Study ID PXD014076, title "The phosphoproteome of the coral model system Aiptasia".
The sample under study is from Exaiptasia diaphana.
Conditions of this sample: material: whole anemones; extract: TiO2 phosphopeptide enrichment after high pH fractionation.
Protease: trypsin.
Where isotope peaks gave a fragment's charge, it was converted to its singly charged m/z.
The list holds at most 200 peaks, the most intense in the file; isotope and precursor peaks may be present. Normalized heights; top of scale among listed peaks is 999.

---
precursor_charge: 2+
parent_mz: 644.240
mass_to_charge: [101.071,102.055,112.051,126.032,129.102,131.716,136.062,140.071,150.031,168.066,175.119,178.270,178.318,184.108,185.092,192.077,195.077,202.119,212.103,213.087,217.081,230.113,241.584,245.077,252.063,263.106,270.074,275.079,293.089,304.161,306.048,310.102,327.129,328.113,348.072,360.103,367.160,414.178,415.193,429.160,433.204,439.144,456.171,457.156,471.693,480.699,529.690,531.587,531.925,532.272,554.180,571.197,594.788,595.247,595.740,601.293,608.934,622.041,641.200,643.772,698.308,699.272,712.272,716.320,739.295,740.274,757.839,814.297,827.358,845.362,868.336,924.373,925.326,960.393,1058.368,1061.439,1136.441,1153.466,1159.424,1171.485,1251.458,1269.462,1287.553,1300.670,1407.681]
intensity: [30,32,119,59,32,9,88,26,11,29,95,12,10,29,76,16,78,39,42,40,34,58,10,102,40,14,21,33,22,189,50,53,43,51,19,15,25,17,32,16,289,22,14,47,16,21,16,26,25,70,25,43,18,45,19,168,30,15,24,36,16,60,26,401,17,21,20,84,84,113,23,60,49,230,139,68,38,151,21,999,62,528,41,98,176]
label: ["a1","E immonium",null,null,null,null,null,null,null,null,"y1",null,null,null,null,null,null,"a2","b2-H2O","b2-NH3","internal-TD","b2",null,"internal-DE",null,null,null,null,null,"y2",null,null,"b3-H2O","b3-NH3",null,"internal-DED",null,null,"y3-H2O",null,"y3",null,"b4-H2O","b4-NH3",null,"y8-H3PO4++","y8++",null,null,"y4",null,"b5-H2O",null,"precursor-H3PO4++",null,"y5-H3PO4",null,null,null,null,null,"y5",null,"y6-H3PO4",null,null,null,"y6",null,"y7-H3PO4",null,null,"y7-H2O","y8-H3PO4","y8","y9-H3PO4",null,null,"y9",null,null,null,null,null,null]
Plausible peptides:
1. QTDEDS[Phospho]VEER: 99%
Molecular formula: C46H75N14O27P
Cleavages seen: 8 of 9
Taxon: Exaiptasia diaphana
Residues whose order the peaks leave open: D3-E4